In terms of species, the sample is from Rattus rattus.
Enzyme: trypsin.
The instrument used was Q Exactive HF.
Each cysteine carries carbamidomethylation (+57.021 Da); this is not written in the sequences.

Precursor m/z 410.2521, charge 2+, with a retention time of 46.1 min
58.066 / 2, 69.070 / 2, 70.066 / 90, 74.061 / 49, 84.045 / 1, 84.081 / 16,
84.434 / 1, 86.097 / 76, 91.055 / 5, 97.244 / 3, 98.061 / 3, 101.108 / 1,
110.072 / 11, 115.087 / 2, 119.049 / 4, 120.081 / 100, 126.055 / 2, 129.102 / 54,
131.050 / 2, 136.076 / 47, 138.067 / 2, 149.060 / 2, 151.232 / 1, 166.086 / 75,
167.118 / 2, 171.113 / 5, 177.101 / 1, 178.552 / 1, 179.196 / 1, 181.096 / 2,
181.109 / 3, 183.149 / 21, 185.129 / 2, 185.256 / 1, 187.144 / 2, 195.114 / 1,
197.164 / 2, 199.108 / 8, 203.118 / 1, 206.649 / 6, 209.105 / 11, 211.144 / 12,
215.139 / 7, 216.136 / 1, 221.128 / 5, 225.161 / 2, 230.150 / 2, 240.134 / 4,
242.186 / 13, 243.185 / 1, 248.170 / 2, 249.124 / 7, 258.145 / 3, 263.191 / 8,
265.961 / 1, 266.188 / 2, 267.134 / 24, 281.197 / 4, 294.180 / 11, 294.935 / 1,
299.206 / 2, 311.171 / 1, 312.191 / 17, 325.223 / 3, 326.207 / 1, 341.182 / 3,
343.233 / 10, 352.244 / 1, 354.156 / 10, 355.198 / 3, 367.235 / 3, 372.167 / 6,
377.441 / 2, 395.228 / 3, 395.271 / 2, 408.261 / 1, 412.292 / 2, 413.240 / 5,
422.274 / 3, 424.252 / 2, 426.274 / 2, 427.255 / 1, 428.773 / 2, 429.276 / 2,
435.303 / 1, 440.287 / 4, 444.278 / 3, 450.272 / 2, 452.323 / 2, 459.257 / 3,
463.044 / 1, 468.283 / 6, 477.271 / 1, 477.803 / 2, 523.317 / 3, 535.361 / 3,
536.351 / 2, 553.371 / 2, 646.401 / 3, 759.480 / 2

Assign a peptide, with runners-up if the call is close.
LKTPITF (0.95)

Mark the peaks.
m/z 70.066: immonium P
m/z 74.061: immonium T
m/z 84.081: immonium K-NH3
m/z 86.097: immonium L/I
m/z 101.108: immonium K
m/z 120.081: immonium F
m/z 166.086: y1
m/z 171.113: internal-TP-CO
m/z 181.096: internal-TP-H2O
m/z 183.149: internal-PI-CO
m/z 187.144: internal-IT-CO
m/z 199.108: internal-TP
m/z 211.144: internal-PI
m/z 215.139: internal-IT
m/z 225.161: b2-NH3
m/z 230.150: internal-KT
m/z 242.186: b2
m/z 249.124: y2-H2O
m/z 267.134: y2
m/z 294.180: internal-TPI-H2O
m/z 312.191: internal-TPI
m/z 325.223: b3-H2O
m/z 326.207: b3-NH3
m/z 343.233: b3
m/z 412.292: a4
m/z 413.240: internal-TPIT
m/z 422.274: b4-H2O
m/z 440.287: b4
m/z 459.257: y4-H2O
m/z 477.271: y4
m/z 535.361: b5-H2O
m/z 553.371: b5

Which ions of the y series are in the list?
y1, y2 and y4.